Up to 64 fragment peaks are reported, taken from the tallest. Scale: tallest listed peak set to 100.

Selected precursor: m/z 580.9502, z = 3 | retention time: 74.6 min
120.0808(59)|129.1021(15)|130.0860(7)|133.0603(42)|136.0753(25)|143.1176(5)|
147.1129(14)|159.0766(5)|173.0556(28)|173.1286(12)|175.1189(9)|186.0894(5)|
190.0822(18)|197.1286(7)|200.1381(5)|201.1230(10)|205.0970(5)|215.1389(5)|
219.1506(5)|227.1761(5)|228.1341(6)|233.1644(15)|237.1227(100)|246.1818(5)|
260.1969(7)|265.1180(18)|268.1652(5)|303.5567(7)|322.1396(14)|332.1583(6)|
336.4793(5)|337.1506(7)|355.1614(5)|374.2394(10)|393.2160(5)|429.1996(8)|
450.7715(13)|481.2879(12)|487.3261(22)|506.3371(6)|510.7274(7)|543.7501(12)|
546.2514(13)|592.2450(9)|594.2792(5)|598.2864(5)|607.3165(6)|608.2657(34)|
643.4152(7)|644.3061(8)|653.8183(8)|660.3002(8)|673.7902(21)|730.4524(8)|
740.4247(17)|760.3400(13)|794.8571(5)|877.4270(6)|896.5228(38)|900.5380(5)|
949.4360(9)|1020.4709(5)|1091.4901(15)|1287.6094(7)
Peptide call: FGSHYPAPYAITVFGN
ID confidence: 99%
Other candidates: none
Mods: none | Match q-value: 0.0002 | Source protein: Low-density lipoprotein receptor-related protein 2 (LRP2, F1N6H1) | Position in protein: 2269-2284 | Measured neutral mass: 1739.829 Da | Specificity: one end was not made by the enzyme | Order not shown by the fragments: F1-G2, S3-Y5, P6-A7, I11-V13
Marked peaks: immonium F at 120.0808, y1 at 133.0603, immonium Y at 136.0753, y2-NH3 at 173.0556, y2 at 190.0822, b2 at 205.0970, YPA internal at 332.1583, y3 at 337.1506, b8^2 at 429.1996, b9^2 at 510.7274, b10^2 at 546.2514, b5 at 592.2450, b12-H2O^2 at 644.3061, b7 at 760.3400, b10 at 1091.4901, b12-H2O at 1287.6094

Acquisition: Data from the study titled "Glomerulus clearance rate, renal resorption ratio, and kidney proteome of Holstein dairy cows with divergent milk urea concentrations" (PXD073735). Biological source: Bos taurus. For digestion, trypsin was used. The data come from Q Exactive HF.